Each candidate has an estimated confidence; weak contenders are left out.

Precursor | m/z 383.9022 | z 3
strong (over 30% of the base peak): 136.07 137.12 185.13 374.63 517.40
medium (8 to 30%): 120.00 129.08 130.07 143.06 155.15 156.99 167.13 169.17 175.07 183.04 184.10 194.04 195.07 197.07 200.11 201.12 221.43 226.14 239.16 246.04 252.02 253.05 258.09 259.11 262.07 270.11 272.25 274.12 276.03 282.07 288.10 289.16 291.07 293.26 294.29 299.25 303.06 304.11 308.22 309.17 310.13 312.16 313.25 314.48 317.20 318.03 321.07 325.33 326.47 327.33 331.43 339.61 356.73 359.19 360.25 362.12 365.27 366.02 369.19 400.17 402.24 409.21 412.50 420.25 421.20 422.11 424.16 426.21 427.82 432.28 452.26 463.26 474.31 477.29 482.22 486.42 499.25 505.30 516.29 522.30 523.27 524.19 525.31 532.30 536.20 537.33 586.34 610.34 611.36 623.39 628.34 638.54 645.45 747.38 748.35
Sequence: DGK(+8.01)PVQPVK(+8.01)R(+10.01)
Confidence in the match: 0.99
Lower-ranked matches: -
PTMs: a heavy SILAC label on K3, a heavy SILAC label on K9 and a heavy SILAC label on R10
Formula: C31[13C]18H86N8[15N]8O14
Monoisotopic mass: 1148.6876 Da
Explained intensity: 14%
Cleavages seen: 5 of 9
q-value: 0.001
Protein's organism: Homo sapiens
Neutral mass: 1148.685 Da
Order not fixed by the main ion series: D1-K3, P4-V5, V8-K9
Fragment assignments: 517.40 y4; 185.13 y1; 505.30 b5; 645.45 y5; 309.17 b3; 420.25 y3

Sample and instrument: The biological source of the sample is Homo sapiens. SILAC-labelled HEK293 Flp-In T-REx cells, siRNA knockdown for 72 h, equal lysate amounts mixed, urea lysis, reduction/alkylation, tryptic in-solution digestion; Vanquish Neo UHPLC coupled to Orbitrap Ascend Tribrid. Peptides were generated by digestion with trypsin. The mass spectrometer used was Orbitrap Ascend, with HCD as the fragmentation method. Low-resolution MS/MS; allow 0.5 m/z on fragment masses.